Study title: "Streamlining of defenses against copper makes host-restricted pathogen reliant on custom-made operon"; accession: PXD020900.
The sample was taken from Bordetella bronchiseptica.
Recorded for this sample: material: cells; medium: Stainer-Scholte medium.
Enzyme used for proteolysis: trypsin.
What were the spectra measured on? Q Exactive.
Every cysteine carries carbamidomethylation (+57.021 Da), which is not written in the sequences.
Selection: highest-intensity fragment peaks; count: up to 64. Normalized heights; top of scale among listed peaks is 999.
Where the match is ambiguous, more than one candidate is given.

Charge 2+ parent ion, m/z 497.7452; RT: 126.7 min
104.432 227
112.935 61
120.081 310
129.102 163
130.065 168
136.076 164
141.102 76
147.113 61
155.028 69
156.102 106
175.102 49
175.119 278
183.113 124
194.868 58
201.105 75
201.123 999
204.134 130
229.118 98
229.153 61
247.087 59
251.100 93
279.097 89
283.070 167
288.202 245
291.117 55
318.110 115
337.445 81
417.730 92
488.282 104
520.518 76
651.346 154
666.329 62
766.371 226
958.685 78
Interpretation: DLDYAELR
Confidence: 0.99
Modified residues: none
Molecular formula: C43H67N11O16
Monoisotopic mass: 993.4767 Da
Error: -0.9 ppm
Share of listed intensity explained: 49%
Protein: Propionate--CoA ligase (prpE, A0ABR4RJ03)
Location: 239-246
Measured neutral mass: 993.476 Da
Labelled peaks: 136.076 Y immonium; 175.119 y1; 201.123 a2; 229.118 b2; 251.100 DY-CO internal; 279.097 DY internal; 288.202 y2; 488.282 y4; 651.346 y5; 766.371 y6